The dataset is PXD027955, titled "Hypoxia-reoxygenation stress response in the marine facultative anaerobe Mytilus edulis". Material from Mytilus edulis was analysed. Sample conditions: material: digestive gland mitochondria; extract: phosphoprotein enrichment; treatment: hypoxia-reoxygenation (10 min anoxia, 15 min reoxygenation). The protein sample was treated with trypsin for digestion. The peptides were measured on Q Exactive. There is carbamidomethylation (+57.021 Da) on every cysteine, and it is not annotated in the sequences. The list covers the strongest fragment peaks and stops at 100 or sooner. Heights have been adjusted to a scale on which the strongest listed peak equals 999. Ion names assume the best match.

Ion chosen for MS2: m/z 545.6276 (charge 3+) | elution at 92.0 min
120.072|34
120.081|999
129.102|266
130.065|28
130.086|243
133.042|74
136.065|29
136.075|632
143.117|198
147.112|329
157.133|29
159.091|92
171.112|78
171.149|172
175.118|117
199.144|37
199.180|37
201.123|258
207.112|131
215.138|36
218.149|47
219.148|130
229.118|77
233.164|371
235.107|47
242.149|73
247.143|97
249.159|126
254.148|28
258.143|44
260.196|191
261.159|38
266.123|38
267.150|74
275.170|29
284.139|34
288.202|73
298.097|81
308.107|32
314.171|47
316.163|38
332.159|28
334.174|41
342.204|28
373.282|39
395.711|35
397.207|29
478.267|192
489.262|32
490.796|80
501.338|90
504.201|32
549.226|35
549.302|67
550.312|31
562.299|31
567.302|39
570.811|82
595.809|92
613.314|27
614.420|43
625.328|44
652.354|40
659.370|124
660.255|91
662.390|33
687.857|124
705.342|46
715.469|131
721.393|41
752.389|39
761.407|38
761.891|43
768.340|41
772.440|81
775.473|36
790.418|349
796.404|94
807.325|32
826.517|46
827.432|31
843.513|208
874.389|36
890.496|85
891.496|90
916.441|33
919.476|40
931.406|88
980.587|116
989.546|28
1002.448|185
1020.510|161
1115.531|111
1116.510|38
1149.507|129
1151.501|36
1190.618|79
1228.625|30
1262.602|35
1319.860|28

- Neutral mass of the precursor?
  1633.861 Da; that is (m/z − 1.00728) times 3.

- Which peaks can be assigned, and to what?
  - 147.11: y1
- 260.20: y2
- 373.28: y3
- 501.34: y5
- 614.42: y6
- 715.47: y7
- 980.59: y9
- 490.80: y9²⁺
- 570.81: y10²⁺
- 687.86: y12²⁺
- 261.16: b2
- 1262.60: b11
- 129.10: y1-H2O
- 130.09: y1-NH3
- 562.30: y10-NH3²⁺
- 752.39: y13-H2O²⁺
- 233.16: a2
- 242.15: int. IGA
- 120.08: imm F
- 133.04: imm C(cam)

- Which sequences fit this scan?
  IFSFCHQTIGALIK [99%]